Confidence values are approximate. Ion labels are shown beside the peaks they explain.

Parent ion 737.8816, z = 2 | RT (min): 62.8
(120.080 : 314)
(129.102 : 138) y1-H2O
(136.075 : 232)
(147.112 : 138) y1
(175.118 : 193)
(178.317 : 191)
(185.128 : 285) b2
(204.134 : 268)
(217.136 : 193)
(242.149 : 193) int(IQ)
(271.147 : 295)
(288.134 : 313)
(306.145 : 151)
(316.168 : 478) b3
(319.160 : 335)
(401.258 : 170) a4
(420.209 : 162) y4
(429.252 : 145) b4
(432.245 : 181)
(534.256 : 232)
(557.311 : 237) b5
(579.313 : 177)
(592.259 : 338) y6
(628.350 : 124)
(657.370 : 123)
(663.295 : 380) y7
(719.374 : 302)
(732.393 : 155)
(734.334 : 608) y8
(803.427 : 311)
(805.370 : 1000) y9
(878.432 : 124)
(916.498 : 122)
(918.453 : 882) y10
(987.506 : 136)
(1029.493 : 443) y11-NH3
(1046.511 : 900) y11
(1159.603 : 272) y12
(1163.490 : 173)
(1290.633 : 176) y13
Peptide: LAMIQLAAAGDGTDK
How sure: 99%
Molecular formula: C62H107N17O22S
Calculated monoisotopic mass: 1473.7497 Da
Explained intensity: 60%
Cleavages seen: 10 of 14

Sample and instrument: Species listed for the study: Yarrowia lipolytica and Rhodotorula toruloides. Recorded for this sample: strain: IFO0880; material: cells; method: label-free data-dependent acquisition, Orbitrap Fusion Lumos. Protease: trypsin. Precursor fragmentation: HCD.